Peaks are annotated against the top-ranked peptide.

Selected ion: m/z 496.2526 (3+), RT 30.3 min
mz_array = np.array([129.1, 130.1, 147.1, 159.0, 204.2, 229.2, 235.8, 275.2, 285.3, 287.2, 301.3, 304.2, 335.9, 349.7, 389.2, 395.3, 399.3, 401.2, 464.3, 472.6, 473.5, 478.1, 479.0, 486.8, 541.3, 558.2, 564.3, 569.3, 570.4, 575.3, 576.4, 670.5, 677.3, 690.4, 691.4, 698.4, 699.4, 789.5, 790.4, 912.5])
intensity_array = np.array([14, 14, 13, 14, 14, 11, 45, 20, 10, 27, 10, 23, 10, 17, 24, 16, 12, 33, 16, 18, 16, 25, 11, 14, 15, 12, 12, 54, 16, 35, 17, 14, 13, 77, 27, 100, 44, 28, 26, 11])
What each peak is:
ion	m/z
y1	147.1
y2	204.2
y3	275.2
y4	389.2
y5	575.3
y6	690.4
y7	789.5
y7^2	395.3
y12^2	670.5
b2	304.2
b3	401.2
b5	569.3
b5^2	285.3
b6	698.4
b6^2	349.7
b7^2	399.3
b8	912.5
y1-H2O	129.1
y1-NH3	130.1
b2-NH3	287.2
imm. W	159.0
b5 iso1	570.4
y5 iso1	576.4
y6 iso1	691.4
b6 iso1	699.4
Plausible peptides:
#1 FRPPAEVDWNAGK 0.99
Monoisotopic mass: 1485.7365 Da | Share of listed intensity explained: 73% | Bonds covered: 11 of 12 | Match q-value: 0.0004 | Protein match: RNA binding S1 domain protein (Ccel_3080, B8I046) | Location: 87-99 | Organism: Ruminiclostridium cellulolyticum | Order taken from the database: P4-A5

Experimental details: A four-species synthetic wetland community (cellulolytic fermenter, sulfate reducer, hydrogenotrophic and acetoclastic methanogens) was grown on cellulose for 7 days, with or without daily sulfate addition, to study cross-feeding and the response to sulfate intrusion. Enzyme: trypsin. Spectra were acquired by HCD fragmentation; the instrument was LTQ Orbitrap Elite. Low-resolution MS/MS; allow 0.5 m/z on fragment masses.